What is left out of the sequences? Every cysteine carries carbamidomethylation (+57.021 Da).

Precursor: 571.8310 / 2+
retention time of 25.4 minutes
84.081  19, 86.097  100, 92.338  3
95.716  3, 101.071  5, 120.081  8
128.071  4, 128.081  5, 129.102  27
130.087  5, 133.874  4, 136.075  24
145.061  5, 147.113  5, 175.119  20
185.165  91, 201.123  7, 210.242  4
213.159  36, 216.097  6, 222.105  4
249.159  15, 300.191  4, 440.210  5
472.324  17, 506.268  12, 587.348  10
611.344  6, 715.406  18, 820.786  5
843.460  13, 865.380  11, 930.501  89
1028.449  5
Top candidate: LVSGAQDALIR (prob. 0.99)
Theoretical neutral mass: 1141.6455 Da
Mass error: +1.7 ppm
Explained intensity: 70%
Bonds covered: 6 of 10
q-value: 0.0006
Source protein: 6,7-dimethyl-8-ribityllumazine synthase (ribH, E6MEE5)
Position in protein: 30-40
Species: Pseudoramibacter alactolyticus
Residues whose order the peaks leave open: L1-V2, G4-A5, A8-I10
Marked peaks:
* 86.097 = immonium L/I
* 101.071 = immonium Q
* 145.061 = SG internal
* 175.119 = y1
* 185.165 = a2
* 213.159 = b2
* 216.097 = SGA internal
* 300.191 = b3
* 472.324 = y4
* 587.348 = y5
* 715.406 = y6
* 843.460 = y8
* 930.501 = y9

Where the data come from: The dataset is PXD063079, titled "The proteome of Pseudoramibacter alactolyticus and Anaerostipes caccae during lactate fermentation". Organisms in this study: Anaerostipes caccae and Pseudoramibacter alactolyticus. The digest was prepared with trypsin. These are HCD spectra acquired on Q Exactive.